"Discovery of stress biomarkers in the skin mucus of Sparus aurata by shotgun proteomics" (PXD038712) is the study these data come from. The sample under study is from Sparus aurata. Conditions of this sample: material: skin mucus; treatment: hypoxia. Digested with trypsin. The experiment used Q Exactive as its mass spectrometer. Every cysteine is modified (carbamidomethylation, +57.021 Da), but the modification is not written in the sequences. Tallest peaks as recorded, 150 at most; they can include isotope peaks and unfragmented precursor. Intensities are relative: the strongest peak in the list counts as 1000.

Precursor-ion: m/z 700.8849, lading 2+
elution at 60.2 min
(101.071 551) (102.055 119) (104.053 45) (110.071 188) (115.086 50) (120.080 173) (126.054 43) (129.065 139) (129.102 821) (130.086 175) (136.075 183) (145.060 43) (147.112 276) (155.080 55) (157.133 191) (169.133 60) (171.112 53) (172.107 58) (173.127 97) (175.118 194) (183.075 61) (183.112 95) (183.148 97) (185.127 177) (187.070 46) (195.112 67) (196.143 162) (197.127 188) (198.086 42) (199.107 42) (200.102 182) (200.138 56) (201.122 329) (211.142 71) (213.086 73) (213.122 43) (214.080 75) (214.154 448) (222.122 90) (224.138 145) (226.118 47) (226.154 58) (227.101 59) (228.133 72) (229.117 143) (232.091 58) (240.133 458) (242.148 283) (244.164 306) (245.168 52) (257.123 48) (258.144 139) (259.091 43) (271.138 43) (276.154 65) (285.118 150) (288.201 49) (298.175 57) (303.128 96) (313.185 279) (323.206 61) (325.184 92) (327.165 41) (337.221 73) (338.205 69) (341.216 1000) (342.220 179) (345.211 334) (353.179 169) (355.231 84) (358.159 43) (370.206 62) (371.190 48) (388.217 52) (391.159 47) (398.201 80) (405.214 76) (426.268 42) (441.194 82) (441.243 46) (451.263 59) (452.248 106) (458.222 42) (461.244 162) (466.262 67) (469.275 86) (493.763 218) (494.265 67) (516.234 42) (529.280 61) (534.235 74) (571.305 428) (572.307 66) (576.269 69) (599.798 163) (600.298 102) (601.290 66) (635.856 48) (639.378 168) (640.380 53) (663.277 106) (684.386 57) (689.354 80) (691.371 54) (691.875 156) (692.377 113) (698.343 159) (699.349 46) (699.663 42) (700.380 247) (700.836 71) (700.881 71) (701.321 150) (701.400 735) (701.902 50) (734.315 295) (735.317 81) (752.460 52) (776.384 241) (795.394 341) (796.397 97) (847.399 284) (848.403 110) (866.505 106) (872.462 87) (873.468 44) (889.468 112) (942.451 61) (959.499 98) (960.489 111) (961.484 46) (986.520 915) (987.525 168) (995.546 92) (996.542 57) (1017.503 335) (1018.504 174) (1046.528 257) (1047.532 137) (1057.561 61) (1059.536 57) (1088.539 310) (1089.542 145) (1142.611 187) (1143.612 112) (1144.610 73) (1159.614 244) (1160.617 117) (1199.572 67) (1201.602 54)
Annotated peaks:
101.071,a1
102.055,E immonium
129.102,y1-H2O
130.086,y1-NH3
147.112,y1
214.154,a2
224.138,b2-H2O
242.148,b2
337.221,b3-H2O
338.205,b3-NH3
345.211,y3
355.231,b3
571.305,y5
572.307,y5+i
684.386,y6
691.875,p-H2O(2+)
692.377,p-H2O(2+)+i
700.881,p(2+)
872.462,y8
873.468,y8+i
959.499,y9
1046.528,y10
1047.532,y10+i
1159.614,y11
1160.617,y11+i
Candidates: {"QIISSSTLPEPTK": "95%"}
Modified residues: none; Cleavages seen: 8 of 12; Protein match: Alpha and gamma adaptin binding protein (AAGAB, A0A671VKG0); Location: 30-42; Taxon: Sparus aurata; Neutral mass: 1399.755 Da; Residues whose order the peaks leave open: Q1-I2, S6-T7, P9-E10, P11-T12
Likely interfering peptide: EKFENLGIQPPK (2+), giving y2 244.164, b2 258.144, y3 341.216, b3 405.214, y4 469.275, y6 639.378, y7 752.460, y8 866.505, y9 995.546, b9 1059.536, y10 1142.611